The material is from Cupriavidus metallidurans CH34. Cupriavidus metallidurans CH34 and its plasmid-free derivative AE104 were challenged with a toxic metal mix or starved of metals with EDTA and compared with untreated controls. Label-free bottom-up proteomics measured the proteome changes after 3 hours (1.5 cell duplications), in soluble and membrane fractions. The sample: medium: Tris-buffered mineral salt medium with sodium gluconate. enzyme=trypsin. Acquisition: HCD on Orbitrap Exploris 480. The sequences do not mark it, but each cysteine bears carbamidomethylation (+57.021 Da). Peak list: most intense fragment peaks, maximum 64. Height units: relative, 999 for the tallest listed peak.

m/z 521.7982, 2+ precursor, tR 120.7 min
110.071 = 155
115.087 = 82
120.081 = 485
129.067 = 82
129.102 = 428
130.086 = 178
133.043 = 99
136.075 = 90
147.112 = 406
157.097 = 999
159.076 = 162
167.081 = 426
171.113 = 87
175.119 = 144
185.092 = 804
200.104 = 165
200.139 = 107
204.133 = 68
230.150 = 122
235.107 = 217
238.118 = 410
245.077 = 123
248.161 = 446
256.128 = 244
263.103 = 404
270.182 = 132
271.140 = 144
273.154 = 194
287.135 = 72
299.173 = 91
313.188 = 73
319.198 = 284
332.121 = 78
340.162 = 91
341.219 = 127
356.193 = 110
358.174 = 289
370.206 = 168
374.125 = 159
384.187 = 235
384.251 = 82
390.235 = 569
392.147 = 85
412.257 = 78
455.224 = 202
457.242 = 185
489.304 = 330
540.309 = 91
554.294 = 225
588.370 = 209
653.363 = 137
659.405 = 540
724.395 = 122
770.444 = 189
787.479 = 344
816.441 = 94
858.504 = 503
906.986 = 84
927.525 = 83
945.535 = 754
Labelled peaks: a2 (157.097) | b2 (185.092) | y10 (945.535) | y4 (390.235) | y7 (659.405) | y9 (858.504) | y2 (248.161) | y1-H2O (129.102) | b2-H2O (167.081) | b3-H2O (238.118) | y1 (147.112) | y5 (489.304) | internal SAQA (358.174) | y3 (319.198) | b3 (256.128) | b4 (384.187) | b6 (554.294) | y6 (588.370) | b5 (455.224) | y8-NH3 (770.444) | y1-NH3 (130.086) | internal AQAV (370.206) | internal AQ (200.104) | internal SA (159.076) | internal AQA (271.140) | b7 (653.363) | internal AVV (270.182) | internal AVVA (341.219) | b8 (724.395) | y2-H2O (230.150) | a4 (356.193) | internal QAV (299.173) | internal AV (171.113) | y10-H2O (927.525) | internal SAQ (287.135)
Sequence: PSAQAVVAATK (secure, 99%)
Elemental formula: C45H79N13O15
Share of listed intensity explained: 74%
Cleavages seen: 10 of 10
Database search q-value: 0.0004
Protein match: ABC transporter, periplasmic substrate-binding protein (Rmet_1211, Q1LP29)
Location: 99-109
Precursor neutral mass: 1041.582 Da
Peptide ends: one end was not made by the enzyme